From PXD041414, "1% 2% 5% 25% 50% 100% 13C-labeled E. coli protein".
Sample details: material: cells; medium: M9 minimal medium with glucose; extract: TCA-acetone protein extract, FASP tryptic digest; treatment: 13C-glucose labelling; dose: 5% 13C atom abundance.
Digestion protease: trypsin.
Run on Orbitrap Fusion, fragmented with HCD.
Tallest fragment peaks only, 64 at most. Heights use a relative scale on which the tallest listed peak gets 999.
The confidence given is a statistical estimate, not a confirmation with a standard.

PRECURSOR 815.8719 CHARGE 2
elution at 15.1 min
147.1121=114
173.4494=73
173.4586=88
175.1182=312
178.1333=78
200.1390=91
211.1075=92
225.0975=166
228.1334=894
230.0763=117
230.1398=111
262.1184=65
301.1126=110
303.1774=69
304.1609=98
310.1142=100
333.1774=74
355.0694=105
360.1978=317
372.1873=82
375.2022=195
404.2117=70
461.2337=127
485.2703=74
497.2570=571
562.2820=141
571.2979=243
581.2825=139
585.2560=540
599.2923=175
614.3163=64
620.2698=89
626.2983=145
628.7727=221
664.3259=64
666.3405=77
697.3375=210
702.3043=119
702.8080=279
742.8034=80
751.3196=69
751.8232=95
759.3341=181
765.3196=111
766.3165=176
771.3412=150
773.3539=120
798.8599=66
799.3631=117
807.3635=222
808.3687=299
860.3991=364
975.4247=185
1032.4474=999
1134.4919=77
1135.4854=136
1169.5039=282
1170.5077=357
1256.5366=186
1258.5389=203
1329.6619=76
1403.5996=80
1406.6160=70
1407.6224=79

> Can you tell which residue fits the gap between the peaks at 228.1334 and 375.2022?
A gap of 147.0688 fits phenylalanine (F), residue mass 147.0684.

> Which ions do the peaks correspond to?
175.1182 y1; 200.1390 a2; 211.1075 b2-NH3; 225.0975 SH internal; 228.1334 b2; 262.1184 NF internal; 303.1774 y2; 310.1142 HGD internal; 360.1978 y3; 375.2022 b3; 497.2570 y4; 571.2979 a5; 581.2825 b5-H2O; 585.2560 y10++; 599.2923 b5; 626.2983 y5; 628.7727 y11++; 697.3375 y6; 702.3043 y12++; 759.3341 y13++; 771.3412 b7; 807.3635 p-NH3++; 860.3991 y7; 975.4247 y8; 1032.4474 y9; 1134.4919 b10; 1169.5039 y10; 1170.5077 y10 M+1; 1256.5366 y11; 1403.5996 y12

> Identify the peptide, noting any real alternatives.
LNFSHGDYAEHGQR
How sure: 99%